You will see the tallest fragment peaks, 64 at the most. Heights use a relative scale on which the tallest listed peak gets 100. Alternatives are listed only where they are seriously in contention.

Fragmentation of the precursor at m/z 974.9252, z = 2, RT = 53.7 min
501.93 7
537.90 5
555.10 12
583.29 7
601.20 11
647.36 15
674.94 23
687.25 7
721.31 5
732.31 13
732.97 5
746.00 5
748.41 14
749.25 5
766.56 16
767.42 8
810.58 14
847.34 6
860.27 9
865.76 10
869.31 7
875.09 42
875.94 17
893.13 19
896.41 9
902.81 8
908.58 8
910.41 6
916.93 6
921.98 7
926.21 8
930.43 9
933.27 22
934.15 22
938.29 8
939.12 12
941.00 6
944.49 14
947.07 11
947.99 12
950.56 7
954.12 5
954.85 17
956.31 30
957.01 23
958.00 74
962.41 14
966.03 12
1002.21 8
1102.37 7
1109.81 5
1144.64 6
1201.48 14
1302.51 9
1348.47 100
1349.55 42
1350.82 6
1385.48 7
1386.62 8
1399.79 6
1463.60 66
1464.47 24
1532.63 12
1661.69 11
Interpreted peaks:
647.36,y5
748.41,y6
847.34,y7
962.41,y8
1348.47,y11
674.94,y11++
1463.60,y12
732.31,y12++
810.58,y14++
875.09,y15++
601.20,b6
1102.37,b10
1201.48,b11
1302.51,b12
1661.69,b15
944.49,y8-H2O
583.29,b6-H2O
966.03,precursor-H2O++
749.25,y6 iso1
1349.55,y11 iso1
1464.47,y12 iso1
Top hit: SLEGVDPC(+57.02)EDVTDEDIR [near certain, 99%]
Elemental formula: C78H125N21O35S; Mass error: -0.5 ppm; Bond coverage: 9 of 16; Precursor neutral mass: 1947.836 Da

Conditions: Digestion was done with trypsin. Note that fragmentation was by CID. Fragment masses are of low resolution, good to about 0.5 m/z.